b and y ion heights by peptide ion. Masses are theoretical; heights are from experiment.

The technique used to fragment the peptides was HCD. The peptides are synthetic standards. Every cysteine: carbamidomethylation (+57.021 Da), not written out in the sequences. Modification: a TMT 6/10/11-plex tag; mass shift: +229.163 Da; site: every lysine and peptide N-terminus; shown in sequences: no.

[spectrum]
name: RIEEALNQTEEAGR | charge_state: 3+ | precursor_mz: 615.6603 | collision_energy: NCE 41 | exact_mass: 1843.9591
Mass         Int.         annotation
======================================
175.119      100          y1
193.639      7            b1(2+)
232.140      14           y2
303.178      50           y3
314.703      27           b3(2+)
379.224      64           b4(2+)
386.271      9            b1
414.742      52           b5(2+)
432.220      34           y4
471.285      25           b6(2+)
528.306      38           b7(2+)
561.263      39           y5
592.335      21           b8(2+)
628.398      10           b3
642.859      5            b9(2+)
662.310      49           y6
707.380      7            b10(2+)
757.441      28           b4
771.902      5            b11(2+)
790.369      16           y7
828.478      29           b5
904.412      23           y8
941.562      11           b6
1017.496     4            y9
1055.605     16           b7
1088.533     5            y10

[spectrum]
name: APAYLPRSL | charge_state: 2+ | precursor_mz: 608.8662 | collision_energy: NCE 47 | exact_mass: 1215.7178
Mass         Int.         annotation
======================================
132.102      4            y1
219.134      6            y2
301.207      100          b1
398.260      13           b2
469.297      87           b3
472.288      39           y4
499.803      3            b7(2+)
543.319      2            b8(2+)
585.372      7            y5
632.361      64           b4
745.445      10           b5
748.435      7            y6
819.472      7            y7
916.525      18           y8

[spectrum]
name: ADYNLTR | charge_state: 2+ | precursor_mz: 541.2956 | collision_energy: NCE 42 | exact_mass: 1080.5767
Mass         Int.         annotation
======================================
175.119      76           y1
276.167      10           y2
301.207      15           b1
389.251      7            y3
391.196      3            y6(2+)
416.234      81           b2
503.294      5            y4
579.298      43           b3
666.357      75           y5
693.341      100          b4
781.384      11           y6
806.425      16           b5

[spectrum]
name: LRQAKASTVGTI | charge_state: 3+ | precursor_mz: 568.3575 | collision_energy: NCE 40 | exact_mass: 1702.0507
Mass         Int.         annotation
======================================
132.102      47           y1
233.150      38           y2
250.181      8            b2(2+)
290.171      3            y3
314.211      4            b3(2+)
343.254      7            b1
499.355      6            b2
528.358      7            b5(2+)
563.877      10           b6(2+)
607.393      34           b7(2+)
657.917      100          b8(2+)
698.451      9            b4
707.451      34           b9(2+)
735.961      75           b10(2+)
786.485      12           b11(2+)
1314.826     3            b8

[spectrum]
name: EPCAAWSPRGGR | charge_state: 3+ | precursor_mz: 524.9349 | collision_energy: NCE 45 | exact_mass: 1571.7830
Mass         Int.         annotation
======================================
175.119      76           y1
232.140      5            y2
271.662      10           y5(2+)
289.162      27           y3
315.178      6            y6(2+)
359.213      100          b1
408.217      6            y7(2+)
443.736      7            y8(2+)
456.266      14           b2
479.254      7            y9(2+)
542.316      11           y5
559.270      14           y10(2+)
607.796      43           y11(2+)
616.296      48           b3
629.348      11           y6
687.333      49           b4
758.370      36           b5
815.427      10           y7
886.464      8            y8
944.450      3            b6
957.501      6            y9
1117.532     5            y10
1214.585     2            y11

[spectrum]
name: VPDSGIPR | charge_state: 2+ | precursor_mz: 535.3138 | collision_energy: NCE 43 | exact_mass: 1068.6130
Mass         Int.         annotation
======================================
175.119      25           y1
272.172      35           y2
329.239      75           b1
371.198      1            y7(2+)
385.256      2            y3
529.309      100          y5
541.318      23           b3
628.350      5            b4
644.336      5            y6
685.372      26           b5
741.389      35           y7
798.456      5            b6